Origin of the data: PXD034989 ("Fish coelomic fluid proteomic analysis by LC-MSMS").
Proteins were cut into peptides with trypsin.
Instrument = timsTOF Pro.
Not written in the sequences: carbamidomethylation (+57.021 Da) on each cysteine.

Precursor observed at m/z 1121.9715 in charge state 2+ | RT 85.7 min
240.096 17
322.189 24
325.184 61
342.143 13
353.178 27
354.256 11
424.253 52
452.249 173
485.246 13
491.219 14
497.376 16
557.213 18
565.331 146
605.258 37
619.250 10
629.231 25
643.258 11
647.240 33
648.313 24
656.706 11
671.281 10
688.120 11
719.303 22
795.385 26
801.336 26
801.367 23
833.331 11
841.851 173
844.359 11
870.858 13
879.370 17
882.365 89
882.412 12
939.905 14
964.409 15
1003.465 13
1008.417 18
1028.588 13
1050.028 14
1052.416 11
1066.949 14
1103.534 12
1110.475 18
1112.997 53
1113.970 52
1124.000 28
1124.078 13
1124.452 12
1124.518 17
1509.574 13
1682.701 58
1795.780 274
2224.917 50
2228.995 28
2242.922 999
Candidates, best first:
1) LNDGSCPVDETEMFYYFR: highly likely, 90%
Modifications: only the fixed ones | Chemical formula: C99H139N23O33S2 | Calculated monoisotopic mass: 2241.9347 Da | Precursor mass error: -2.8 ppm | Intensity explained: 6% | Bond coverage: 6 of 17 | Protein match: Uncharacterized LOC116054692 (LOC116054692, A0A8C9Y2M6) | Location: 729-746 | Measured neutral mass: 2241.928 Da | Residues the ladder does not order: L1-N2, D3-C6, P7-M13, F17-R18
Ions assigned: y2 322.189, y3 485.246, y4 648.313, y5 795.385, y16 2+ 1008.417, b6 647.240, b6-H2O 629.231, a6 619.250